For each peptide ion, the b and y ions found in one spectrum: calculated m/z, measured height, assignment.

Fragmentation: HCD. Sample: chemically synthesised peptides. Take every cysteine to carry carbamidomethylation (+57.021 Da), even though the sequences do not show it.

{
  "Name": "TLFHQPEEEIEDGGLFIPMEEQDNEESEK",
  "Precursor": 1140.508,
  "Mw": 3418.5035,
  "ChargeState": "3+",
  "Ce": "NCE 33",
  "mz_array": [363.187,627.325,732.793,735.316,791.855,850.342,978.401,1107.444,1111.505,1224.589,1236.486,1353.632,1464.579,1577.664,1582.702],
  "intensity_array": [12,27,30,14,17,11,12,10,29,19,11,13,100,13,28],
  "label": ["y3","b5","y12++","y6","b14++","y7","y8","y9","b9","b10","y10","b11","y12","y13","b14"]
}

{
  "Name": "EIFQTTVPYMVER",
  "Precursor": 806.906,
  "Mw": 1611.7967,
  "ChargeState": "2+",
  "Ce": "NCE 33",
  "mz_array": [175.119,243.134,304.162,390.202,397.697,403.230,518.261,534.270,619.309,697.334,794.387,893.455,994.503,1095.550,1223.609,1370.677],
  "intensity_array": [28,17,4,2,2,2,2,5,2,2,100,21,39,54,20,13],
  "label": ["y1","b2","y2","b3","y6++","y3","b4","y4","b5","y5","y6","y7","y8","y9","y10","y11"]
}

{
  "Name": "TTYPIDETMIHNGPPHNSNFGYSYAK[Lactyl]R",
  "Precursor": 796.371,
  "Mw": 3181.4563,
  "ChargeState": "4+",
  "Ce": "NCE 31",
  "mz_array": [203.103,366.166,375.235,430.219,446.272,460.218,463.219,532.264,538.255,609.336,640.297,696.367,737.338,756.344,758.352,806.879,820.372,831.385,855.405,859.431,869.728,883.916,902.920,907.422,916.452,939.773,940.937,959.941,994.128,1009.467,1063.521,1066.009,1131.529,1162.524,1177.564,1182.053,1246.574,1264.596,1302.604,1304.088,1378.639,1404.622,1416.646,1515.698,1766.824],
  "intensity_array": [100,1,11,11,33,3,10,7,17,31,11,38,9,8,2,6,9,27,48,18,31,18,5,19,60,86,43,7,2,40,29,18,15,1,35,17,19,24,2,41,13,2,4,8,4],
  "label": ["b2","b3","y2","y6++","y3","y11+++","b4","y8++","y13+++","y4","b17+++","y5","b13++","b20+++","y12++","y13++","b7","y21+++","y14++","y6","y22+++","y15++","b16++","y23+++","y7","y24+++","y16++","b17++","y25+++","y17++","y8","y18++","y19++","b21++","y9","y20++","y21++","y10","b11","y22++","y11","b25++","b12","y12","y15"]
}

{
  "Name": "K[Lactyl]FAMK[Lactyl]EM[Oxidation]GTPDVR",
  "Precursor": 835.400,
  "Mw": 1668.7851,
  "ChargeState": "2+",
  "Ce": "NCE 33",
  "mz_array": [175.119,274.187,348.192,389.214,419.229,486.267,550.269,560.769,587.315,644.336,750.385,791.372,879.428,920.414,1026.464,1120.530,1184.533,1251.571,1322.608,1469.676],
  "intensity_array": [14,100,33,2,82,35,8,2,6,20,3,15,2,24,1,22,1,16,27,5],
  "label": ["y1","y2","b2","y3","b3","y4","b4","y9++","y5","y6","b5","y7","b6","y8","b7","y9","b9","y10","y11","y12"]
}

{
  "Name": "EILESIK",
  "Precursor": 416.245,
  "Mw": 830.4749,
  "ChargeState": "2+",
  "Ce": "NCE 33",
  "mz_array": [147.113,243.134,260.197,347.229,356.218,476.271,589.356],
  "intensity_array": [100,49,46,50,10,24,65],
  "label": ["y1","b2","y2","y3","b3","y4","y5"]
}

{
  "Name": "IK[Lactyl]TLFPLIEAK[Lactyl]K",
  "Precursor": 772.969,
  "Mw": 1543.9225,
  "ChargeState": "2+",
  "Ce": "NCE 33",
  "mz_array": [147.113,314.207,347.229,415.255,418.266,435.768,509.303,528.339,547.309,660.393,675.408,716.427,773.477,870.529,1017.598,1130.682,1231.730,1431.846],
  "intensity_array": [4,47,16,41,17,2,1,5,21,13,2,1,4,100,46,22,61,3],
  "label": ["y1","b2","y2","b3","y3","y7++","y8++","b4","y4","y5","b5","y11++","y6","y7","y8","y9","y10","y11"]
}

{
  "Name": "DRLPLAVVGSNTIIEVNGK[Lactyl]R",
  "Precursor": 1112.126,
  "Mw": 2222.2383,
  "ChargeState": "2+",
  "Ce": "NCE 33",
  "mz_array": [175.119,272.135,375.235,385.219,432.257,546.299,612.341,645.368,666.393,765.462,774.410,864.530,887.495,1000.579,1054.613,1101.626,1122.627,1223.674,1302.701,1336.758,1359.723,1449.842,1458.791,1557.859,1578.885,1628.897,1677.953,1741.981,1791.996,1839.033,1952.118],
  "intensity_array": [29,23,4,10,5,7,4,27,4,6,8,8,7,4,100,6,4,4,7,8,26,5,16,12,15,7,6,4,4,13,7],
  "label": ["y1","b2","y2","b3","y3","y4","b12++","y5","b6","b7","y6","b8","y7","y8","y19++","y9","b11","b12","y11","b13","y12","b14","y13","y14","b15","y15","b16","y16","b17","y17","y18"]
}